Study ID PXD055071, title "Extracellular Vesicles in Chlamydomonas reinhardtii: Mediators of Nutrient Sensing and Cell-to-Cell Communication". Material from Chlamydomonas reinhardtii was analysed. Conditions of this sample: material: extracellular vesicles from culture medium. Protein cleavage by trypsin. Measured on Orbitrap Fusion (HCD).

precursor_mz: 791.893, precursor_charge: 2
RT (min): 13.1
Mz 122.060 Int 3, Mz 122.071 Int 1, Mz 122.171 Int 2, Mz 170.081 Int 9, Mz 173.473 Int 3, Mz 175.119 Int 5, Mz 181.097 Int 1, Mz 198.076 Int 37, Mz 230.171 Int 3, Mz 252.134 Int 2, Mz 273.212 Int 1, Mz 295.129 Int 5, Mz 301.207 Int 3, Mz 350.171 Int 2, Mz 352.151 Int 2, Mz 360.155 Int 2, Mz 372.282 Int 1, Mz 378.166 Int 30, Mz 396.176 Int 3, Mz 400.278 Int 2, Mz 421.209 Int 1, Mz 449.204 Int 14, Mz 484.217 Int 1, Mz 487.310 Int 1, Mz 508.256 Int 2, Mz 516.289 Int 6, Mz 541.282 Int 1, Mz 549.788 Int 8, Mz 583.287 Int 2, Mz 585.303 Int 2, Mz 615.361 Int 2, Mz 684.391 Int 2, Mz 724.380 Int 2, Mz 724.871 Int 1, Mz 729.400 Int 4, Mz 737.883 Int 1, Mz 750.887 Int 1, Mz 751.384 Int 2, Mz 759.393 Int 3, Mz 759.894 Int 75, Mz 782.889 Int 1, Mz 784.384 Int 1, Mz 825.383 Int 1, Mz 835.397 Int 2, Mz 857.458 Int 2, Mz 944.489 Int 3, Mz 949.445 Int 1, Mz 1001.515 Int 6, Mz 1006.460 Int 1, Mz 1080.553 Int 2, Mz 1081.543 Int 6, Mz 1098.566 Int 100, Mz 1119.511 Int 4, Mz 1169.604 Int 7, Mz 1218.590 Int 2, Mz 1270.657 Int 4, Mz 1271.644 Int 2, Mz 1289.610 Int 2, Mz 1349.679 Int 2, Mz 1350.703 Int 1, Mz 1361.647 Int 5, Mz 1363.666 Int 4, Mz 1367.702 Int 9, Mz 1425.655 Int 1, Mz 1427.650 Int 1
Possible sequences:
  (+229.16)-AVSM(+15.99)NPTEGLM(+31.99)R: tentative
Neutral mass: 1581.771 Da
Fragment ions:
  175.119 y1
  230.171 tag ion
  273.212 a1
  301.207 b1
  372.282 a2
  400.278 b2
  487.310 b3
  508.256 y4
  684.391 b5-CH4SO
  759.894 prec-CH4SO²⁺
  782.889 prec-H2O²⁺
  835.397 y7
  949.445 y8
  1119.511 y10-CH4SO
  1218.590 y11-CH4SO